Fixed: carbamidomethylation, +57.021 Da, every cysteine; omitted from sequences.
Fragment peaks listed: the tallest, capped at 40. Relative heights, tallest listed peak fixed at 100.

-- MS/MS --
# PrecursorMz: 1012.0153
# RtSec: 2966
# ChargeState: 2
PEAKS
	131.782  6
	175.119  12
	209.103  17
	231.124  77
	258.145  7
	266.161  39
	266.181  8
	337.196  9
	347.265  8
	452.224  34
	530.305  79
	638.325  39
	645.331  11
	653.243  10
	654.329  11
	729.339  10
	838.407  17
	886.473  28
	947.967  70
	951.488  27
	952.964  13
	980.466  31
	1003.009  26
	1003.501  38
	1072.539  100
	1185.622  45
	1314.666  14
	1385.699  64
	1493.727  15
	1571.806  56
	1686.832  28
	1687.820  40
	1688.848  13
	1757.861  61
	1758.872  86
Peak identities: [(175.119, "y1"), (209.103, "int HA"), (258.145, "int SVA"), (266.161, "b2"), (337.196, "b3"), (452.224, "b4"), (530.305, "y4"), (638.325, "b6"), (645.331, "y5"), (838.407, "b8"), (886.473, "y7"), (947.967, "y17++"), (951.488, "b9"), (1003.009, "p-H2O++"), (1003.501, "p-NH3++"), (1072.539, "y9"), (1185.622, "y10"), (1314.666, "y11"), (1385.699, "y12"), (1493.727, "b14"), (1571.806, "y14"), (1686.832, "y15"), (1757.861, "y16"), (1758.872, "y16 iso1")]
Assignment: KHADSVAELGEQIDNLQR (prob. 99%)
Modified residues: none
Monoisotopic mass: 2022.0130 Da
Precursor error: +1.5 ppm
Intensity explained: 80%
Bonds covered: 12 of 17

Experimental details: Species of origin: Mus musculus. The digestion used trypsin. Mass spectrometer: Q Exactive.